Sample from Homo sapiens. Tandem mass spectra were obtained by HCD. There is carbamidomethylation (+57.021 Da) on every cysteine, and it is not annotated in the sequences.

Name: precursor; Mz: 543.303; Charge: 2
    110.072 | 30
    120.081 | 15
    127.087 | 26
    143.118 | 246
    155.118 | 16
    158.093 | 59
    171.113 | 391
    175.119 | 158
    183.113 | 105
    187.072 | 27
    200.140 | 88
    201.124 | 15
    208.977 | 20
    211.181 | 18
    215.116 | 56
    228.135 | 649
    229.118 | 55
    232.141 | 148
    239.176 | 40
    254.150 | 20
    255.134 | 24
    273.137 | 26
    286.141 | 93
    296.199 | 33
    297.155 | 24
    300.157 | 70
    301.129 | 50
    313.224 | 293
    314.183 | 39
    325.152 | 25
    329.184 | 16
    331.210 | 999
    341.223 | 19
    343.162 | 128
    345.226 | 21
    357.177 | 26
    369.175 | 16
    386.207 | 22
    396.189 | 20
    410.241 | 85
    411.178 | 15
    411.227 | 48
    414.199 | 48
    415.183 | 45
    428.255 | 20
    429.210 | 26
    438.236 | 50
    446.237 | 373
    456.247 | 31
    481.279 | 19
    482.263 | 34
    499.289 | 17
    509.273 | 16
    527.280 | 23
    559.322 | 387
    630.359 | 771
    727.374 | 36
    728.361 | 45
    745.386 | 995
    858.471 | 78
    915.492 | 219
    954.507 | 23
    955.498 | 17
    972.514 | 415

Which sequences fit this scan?
#1 LGGLDALDVGR	confident, 99%

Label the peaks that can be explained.
175.119,y1
232.141,y2
331.210,y3
446.237,y4
559.322,y5
630.359,y6
745.386,y7
858.471,y8
915.492,y9
972.514,y10
171.113,b2
228.135,b3
341.223,b4
456.247,b5
527.280,b6
158.093,y1-NH3
215.116,y2-NH3
314.183,y3-NH3
429.210,y4-NH3
727.374,y7-H2O
728.361,y7-NH3
954.507,y10-H2O
438.236,b5-H2O
509.273,b6-H2O
143.118,a2
200.140,a3
313.224,a4
499.289,a6
187.072,internal-DA
201.124,internal-LD-CO
229.118,internal-LD
286.141,internal-GLD
300.157,internal-LDA
343.162,internal-GGLD
357.177,internal-GLDA
415.183,internal-DALD

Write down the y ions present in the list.
y1, y2, y3, y4, y5, y6, y7, y8, y9 and y10.

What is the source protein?
ADP-ribosylhydrolase ARH1 (ADPRH, P54922), residues 40 to 50.

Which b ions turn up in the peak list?
b2, b3, b4, b5 and b6.

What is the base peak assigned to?
You are looking at y3 at m/z 331.210, which corresponds to the last 3 residues (VGR), charge 1+.